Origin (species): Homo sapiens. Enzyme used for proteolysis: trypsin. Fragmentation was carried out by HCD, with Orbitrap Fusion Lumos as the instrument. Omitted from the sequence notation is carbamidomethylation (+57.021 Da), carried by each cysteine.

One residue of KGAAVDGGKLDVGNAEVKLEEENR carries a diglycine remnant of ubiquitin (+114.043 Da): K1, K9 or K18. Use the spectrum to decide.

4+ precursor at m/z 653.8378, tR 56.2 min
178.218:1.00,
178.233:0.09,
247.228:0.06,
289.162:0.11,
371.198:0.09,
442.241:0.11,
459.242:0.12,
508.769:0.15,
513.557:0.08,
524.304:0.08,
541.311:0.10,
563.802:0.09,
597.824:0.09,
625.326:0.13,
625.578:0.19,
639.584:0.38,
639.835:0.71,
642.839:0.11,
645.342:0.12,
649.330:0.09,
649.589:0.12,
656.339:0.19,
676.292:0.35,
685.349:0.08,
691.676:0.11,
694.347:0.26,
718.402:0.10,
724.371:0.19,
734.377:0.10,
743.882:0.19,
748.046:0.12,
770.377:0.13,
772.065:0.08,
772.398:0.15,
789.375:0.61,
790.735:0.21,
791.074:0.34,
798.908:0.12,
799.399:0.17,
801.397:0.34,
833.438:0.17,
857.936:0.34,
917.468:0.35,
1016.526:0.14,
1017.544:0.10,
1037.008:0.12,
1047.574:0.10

Take y(20)^3+ at 724.371, b(8) at 770.377 and y(23)^3+ at 790.735: this evidence fits K1 and not K9. Take y(14)^2+ at 801.397, y(15)^2+ at 857.936 and y(7) at 917.468: this evidence fits K1 and not K18. K[GG]GAAVDGGKLDVGNAEVKLEEENR, with K1 as the site.

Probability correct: 0.99
Peak assignments:
* 789.375 = y(6)
* 676.292 = y(5)
* 917.468 = y(7)
* 857.936 = y(15)^2+
* 801.397 = y(14)^2+
* 791.074 = y(23)^3+ iso1
* 694.347 = y(12)^2+
* 790.735 = y(23)^3+
* 656.339 = b(6)
* 724.371 = y(20)^3+
* 743.882 = y(13)^2+
* 508.769 = y(8)^2+
* 1016.526 = y(8)
* 770.377 = b(8)
* 459.242 = y(7)^2+
* 649.589 = parent-NH3^4+
* 798.908 = b(16)^2+
* 748.046 = y(21)^3+
* 289.162 = y(2)
* 442.241 = b(4)
* 541.311 = b(5)
* 734.377 = b(15)^2+
* 371.198 = b(3)
* 649.330 = parent-H2O^4+
* 563.802 = b(11)^2+
* 685.349 = y(12)-H2O^2+